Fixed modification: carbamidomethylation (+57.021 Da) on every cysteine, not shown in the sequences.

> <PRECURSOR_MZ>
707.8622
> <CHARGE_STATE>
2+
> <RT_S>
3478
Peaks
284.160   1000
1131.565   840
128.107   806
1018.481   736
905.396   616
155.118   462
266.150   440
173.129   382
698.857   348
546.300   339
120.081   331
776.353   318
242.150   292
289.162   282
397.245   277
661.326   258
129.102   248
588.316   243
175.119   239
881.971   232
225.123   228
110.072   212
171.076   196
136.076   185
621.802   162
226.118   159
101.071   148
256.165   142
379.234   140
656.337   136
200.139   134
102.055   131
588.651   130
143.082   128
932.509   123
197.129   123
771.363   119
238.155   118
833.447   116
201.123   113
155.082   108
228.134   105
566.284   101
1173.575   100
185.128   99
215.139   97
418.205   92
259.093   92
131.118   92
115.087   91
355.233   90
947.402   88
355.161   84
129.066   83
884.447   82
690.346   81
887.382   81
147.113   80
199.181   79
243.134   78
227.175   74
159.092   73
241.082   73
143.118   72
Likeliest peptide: [+42.0106]-LQLLEDDKENR 0.99
Modifications: acetylation on the N-terminus; Calculated mass: 1413.7100 Da; Observed mass: 1413.710 Da
Peak annotations:
Imm-Q: 101.071
Imm-E: 102.055
a1: 128.107
y1: 175.119
LL-CO internal: 199.181
LE-CO internal: 215.139
LE-H2O internal: 225.123
LL internal: 227.175
QL internal: 242.150
LE internal: 243.134
a2: 256.165
b2-H2O: 266.150
b2: 284.160
y2: 289.162
QLL internal: 355.233
b3-H2O: 379.234
b3: 397.245
y3: 418.205
y4: 546.300
y9++: 566.284
y10-NH3++: 621.802
y5: 661.326
precursor-H2O++: 698.857
y6: 776.353
y7-H2O: 887.382
y7: 905.396
y8: 1018.481
y9: 1131.565

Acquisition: Species of origin: Homo sapiens. Sample details: strain: SH-SY5Y; material: cells; genotype: tetracycline-inducible TrkA expression, induced; treatment: NGF, unstimulated control (SILAC mix); method: Q Exactive, triple SILAC labelling; extract: whole proteome, fractionated; silac time points: 0, 24, 48 h; fraction: F2. Proteolysis: trypsin. Peptide fragmentation: HCD.